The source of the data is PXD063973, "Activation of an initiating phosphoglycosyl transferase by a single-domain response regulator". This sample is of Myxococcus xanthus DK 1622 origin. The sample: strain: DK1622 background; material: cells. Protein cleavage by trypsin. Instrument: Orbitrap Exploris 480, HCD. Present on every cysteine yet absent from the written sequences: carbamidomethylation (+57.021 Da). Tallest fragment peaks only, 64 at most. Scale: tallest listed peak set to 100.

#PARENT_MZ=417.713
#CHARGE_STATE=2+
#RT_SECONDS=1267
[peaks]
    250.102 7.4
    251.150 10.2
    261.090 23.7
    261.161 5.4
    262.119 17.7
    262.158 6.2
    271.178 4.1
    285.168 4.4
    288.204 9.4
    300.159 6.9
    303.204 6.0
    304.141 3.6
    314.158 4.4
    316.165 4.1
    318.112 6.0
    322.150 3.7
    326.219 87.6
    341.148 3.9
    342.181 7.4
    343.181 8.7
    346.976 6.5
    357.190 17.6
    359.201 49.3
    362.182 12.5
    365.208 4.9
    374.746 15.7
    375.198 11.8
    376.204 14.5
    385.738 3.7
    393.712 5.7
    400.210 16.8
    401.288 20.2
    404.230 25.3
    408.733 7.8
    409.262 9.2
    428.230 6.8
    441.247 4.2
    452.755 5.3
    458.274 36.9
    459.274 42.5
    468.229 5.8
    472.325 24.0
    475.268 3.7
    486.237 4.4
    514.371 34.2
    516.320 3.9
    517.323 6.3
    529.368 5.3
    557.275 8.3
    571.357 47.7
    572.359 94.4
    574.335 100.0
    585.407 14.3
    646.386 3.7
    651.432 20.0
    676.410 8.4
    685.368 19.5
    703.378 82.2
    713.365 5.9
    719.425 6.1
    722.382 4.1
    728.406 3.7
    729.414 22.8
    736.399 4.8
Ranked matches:
- MEGLWAK - probable, 85%
- none of these - unlikely, 15%
Theoretical neutral mass: 833.4106 Da | Share of listed intensity explained: 26% | Taxon: Myxococcus xanthus | Observed mass: 833.411 Da
What each peak is:
404.230: y3
574.335: y5
703.378: y6
261.090: b2
318.112: b3
685.368: y6-H2O
357.190: int. GLW
428.230: int. GLWA
486.237: int. EGLW